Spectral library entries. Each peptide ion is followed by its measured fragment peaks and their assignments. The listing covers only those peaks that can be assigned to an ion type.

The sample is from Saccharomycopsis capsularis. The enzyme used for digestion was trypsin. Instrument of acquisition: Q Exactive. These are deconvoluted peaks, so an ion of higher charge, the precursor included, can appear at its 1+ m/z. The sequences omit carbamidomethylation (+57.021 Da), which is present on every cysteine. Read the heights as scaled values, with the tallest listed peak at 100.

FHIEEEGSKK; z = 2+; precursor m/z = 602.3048
110.071 36 (immonium H)
120.081 6 (immonium F)
129.102 66 (y1-H2O)
130.086 17 (y1-NH3)
147.113 40 (y1)
223.155 6 (internal HI-CO)
251.149 6 (internal HI)
257.139 18 (a2)
285.134 100 (b2)
398.219 15 (b3)
419.259 9 (y4)
548.300 5 (y5)
677.338 5 (y6)
788.367 6 (y7-H2O)
806.383 22 (y7)
919.473 44 (y8)
1056.527 38 (y9)
Certainty: 99%

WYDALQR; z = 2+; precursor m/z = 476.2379
136.075 22 (immonium Y)
159.091 100 (immonium W)
175.118 46 (y1)
286.150 17 (y2-NH3)
303.176 13 (y2)
322.154 20 (a2)
416.260 12 (y3)
487.297 78 (y4)
602.321 88 (y5)
765.383 61 (y6)
Certainty: 99%

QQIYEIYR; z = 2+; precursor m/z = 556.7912
101.071 15 (a1)
136.075 100 (immonium Y)
158.092 6 (y1-NH3)
175.118 38 (y1)
239.113 31 (b2-H2O)
240.096 28 (b2-NH3)
249.159 21 (internal IY-CO)
257.124 6 (b2)
277.153 10 (internal IY)
293.111 14 (internal YE)
321.153 18 (y2-NH3)
338.182 18 (y2)
353.181 9 (b3-NH3)
451.263 25 (y3)
580.306 32 (y4)
743.368 59 (y5)
856.451 44 (y6)
Certainty: 99%